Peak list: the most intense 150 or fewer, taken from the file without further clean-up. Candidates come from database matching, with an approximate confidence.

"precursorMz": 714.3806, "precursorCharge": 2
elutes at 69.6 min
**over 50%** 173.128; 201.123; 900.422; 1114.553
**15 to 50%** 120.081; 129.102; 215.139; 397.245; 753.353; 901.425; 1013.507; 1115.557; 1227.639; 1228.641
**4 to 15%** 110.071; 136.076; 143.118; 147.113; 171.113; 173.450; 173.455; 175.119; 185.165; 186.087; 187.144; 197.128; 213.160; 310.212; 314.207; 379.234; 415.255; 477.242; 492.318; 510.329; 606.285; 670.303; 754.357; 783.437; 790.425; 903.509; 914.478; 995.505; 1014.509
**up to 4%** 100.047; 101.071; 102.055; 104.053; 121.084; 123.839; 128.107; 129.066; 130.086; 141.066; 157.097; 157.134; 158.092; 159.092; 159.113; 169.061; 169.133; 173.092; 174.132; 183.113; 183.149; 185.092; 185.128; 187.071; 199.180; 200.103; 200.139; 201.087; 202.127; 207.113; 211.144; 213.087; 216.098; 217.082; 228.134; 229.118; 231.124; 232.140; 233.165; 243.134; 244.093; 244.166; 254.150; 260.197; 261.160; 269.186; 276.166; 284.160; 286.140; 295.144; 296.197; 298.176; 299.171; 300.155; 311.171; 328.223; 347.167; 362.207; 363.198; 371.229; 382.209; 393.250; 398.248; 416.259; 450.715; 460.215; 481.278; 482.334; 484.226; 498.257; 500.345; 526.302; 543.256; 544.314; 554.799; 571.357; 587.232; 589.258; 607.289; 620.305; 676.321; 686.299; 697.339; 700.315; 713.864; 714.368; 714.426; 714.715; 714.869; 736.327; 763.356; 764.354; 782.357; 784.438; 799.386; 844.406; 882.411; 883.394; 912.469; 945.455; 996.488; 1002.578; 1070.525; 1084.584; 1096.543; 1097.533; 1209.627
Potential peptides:
* TVITIFFENSTR [0.99]
PTMs: none
Chemical formula: C65H102N16O20
Precursor error: +0.7 ppm
Share of listed intensity explained: 73%
Cleavages seen: 10 of 11
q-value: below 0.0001
Neutral mass: 1426.747 Da
Stretches of unproven order: T1-V2
Fragment assignments: 102.06 -> imm E; 120.08 -> imm F; 121.08 -> imm F isotope; 158.09 -> y1-NH3+; 173.13 -> a2+; 174.13 -> a2+ isotope; 175.12 -> y1+; 183.11 -> b2-H2O+; 185.17 -> internal VI-CO; 187.14 -> internal IT-CO; 197.13 -> internal IT-H2O; 201.12 -> b2+; 202.13 -> b2+ isotope; 213.16 -> internal VI; 215.14 -> internal IT; 216.10 -> internal EN-CO; 233.17 -> internal IF-CO; 244.09 -> internal EN; 261.16 -> internal IF; 276.17 -> y2+; 295.14 -> internal FF; 296.20 -> b3-H2O+; 310.21 -> internal ITI-H2O; 314.21 -> b3+; 328.22 -> internal ITI; 362.21 -> internal TIF; 363.20 -> y3+; 397.25 -> b4-H2O+; 398.25 -> b4-H2O+ isotope; 415.26 -> b4+; 416.26 -> b4+ isotope; 450.72 -> y7++; 460.22 -> y4-NH3+; 477.24 -> y4+; 510.33 -> b5-H2O+; 589.26 -> y5-NH3+; 606.29 -> y5+; 607.29 -> y5+ isotope; 736.33 -> y6-NH3+; 753.35 -> y6+; 754.36 -> y6+ isotope; 882.41 -> y7-H2O+; 883.39 -> y7-NH3+; 900.42 -> y7+; 901.43 -> y7+ isotope; 996.49 -> y8-NH3+; 1013.51 -> y8+; 1014.51 -> y8+ isotope; 1096.54 -> y9-H2O+; 1097.53 -> y9-NH3+; 1114.55 -> y9+; 1115.56 -> y9+ isotope; 1209.63 -> y10-H2O+; 1227.64 -> y10+; 1228.64 -> y10+ isotope

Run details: Species listed for the study: Sulfurospirillum multivorans and Sulfurospirillum cavolei NBRC 109482. Proteomics of Sulfurospirillum multivorans and Sulfurospirillum cavolei to study fermentative hydrogen production. Cells were grown on pyruvate alone (fermentation) or pyruvate with fumarate as electron acceptor (respiration), and their proteomes were compared to identify the hydrogenase and enzymes involved in fermentation. Recorded for this sample: material: cells; extract: crude extract, short SDS gel cleanup. enzyme=trypsin. Fragment spectra were generated by HCD and measured on Orbitrap Fusion.